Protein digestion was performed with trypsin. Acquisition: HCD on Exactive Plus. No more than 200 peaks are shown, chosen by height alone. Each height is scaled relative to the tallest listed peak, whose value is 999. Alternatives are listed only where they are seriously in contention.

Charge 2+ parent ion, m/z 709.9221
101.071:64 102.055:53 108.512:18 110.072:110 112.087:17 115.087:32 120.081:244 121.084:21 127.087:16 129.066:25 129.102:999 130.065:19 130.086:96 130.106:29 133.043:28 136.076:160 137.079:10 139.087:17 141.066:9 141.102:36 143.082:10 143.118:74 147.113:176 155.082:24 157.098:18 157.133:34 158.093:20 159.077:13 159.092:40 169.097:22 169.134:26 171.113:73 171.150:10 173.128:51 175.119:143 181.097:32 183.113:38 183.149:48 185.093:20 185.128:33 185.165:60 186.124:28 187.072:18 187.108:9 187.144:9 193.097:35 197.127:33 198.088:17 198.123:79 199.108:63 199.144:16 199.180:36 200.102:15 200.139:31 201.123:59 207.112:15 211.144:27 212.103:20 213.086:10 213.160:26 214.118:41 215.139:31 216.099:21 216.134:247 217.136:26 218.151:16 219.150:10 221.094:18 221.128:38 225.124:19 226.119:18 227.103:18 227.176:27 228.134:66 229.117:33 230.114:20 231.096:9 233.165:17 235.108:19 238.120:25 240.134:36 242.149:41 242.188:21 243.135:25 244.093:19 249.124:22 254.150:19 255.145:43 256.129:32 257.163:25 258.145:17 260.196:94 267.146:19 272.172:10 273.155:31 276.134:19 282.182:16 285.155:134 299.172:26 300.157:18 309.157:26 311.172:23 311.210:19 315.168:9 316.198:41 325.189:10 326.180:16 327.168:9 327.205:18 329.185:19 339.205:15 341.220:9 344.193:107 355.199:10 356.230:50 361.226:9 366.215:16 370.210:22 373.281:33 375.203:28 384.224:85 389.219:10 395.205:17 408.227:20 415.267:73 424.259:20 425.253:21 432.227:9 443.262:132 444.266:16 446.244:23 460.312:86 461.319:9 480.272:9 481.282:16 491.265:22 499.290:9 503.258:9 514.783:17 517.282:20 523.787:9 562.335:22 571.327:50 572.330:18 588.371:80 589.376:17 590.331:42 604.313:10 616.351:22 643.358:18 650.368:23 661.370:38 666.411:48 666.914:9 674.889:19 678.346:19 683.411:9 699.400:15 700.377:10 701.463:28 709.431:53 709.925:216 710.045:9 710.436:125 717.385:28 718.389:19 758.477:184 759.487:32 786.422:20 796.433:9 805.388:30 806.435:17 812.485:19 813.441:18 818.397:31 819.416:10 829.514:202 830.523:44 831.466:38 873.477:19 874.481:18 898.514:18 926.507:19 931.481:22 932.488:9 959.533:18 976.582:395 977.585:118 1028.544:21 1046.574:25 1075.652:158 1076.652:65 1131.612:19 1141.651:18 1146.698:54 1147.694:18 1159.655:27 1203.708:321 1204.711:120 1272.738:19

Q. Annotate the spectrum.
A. imm Q (101.071), imm F (120.081), imm F isotope (121.084), GA internal (129.066), y1-H2O (129.102), y1-NH3 (130.086), y1-H2O isotope (130.106), AV-CO internal (143.118), y1 (147.113), AV internal (171.113), SL-CO internal (173.128), SL-H2O internal (183.113), KG internal (186.124), QS-H2O internal (198.088), b2-H2O (198.123), b2-NH3 (199.108), LL-CO internal (199.180), SL internal (201.123), QS internal (216.099), b2 (216.134), b2 isotope (217.136), LL internal (227.176), GAV internal (228.134), IQ internal (242.149), y2-H2O (242.188), b3-H2O (255.145), b3-NH3 (256.129), KGA internal (257.163), y2 (260.196), b3 (273.155), FAG internal (276.134), GIQ internal (299.172), a4 (316.198), b4-H2O (326.180), b4-NH3 (327.168), b4 (344.193), KGAV internal (356.230), AGIQ internal (370.210), y3 (373.281), GAVF internal (375.203), AVFA internal (389.219), a5 (415.267), b5-H2O (425.253), b5 (443.262), b5 isotope (444.266), y4 (460.312), y4 isotope (461.319), b10++ (480.272), b11-H2O++ (514.783), b11++ (523.787), a6 (562.335), b12-H2O++ (571.327), y5 (588.371), y5 isotope (589.376), b6 (590.331), b7-H2O (643.358), b7 (661.370), y13++ (666.411), y13++ isotope (666.914), b8-H2O (700.377), y6 (701.463), precursor++ (709.925), y7 (758.477), y7 isotope (759.487), y8-NH3 (812.485), y8 (829.514), y8 isotope (830.523), b9 (831.466), b10 (959.533), y9 (976.582), y9 isotope (977.585), b11-H2O (1028.544), b11 (1046.574), y10 (1075.652), y10 isotope (1076.652), y11 (1146.698), y11 isotope (1147.694), b12 (1159.655), y12 (1203.708), y12 isotope (1204.711), b13 (1272.738)

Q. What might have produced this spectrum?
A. SKGAVFAGIQSLLK (confident)

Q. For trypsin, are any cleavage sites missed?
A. 1 skipped, after K2.

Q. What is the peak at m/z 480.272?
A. The peak at m/z 480.272 belongs to b10++, i.e. the first 10 residues (SKGAVFAGIQ), charge 2+.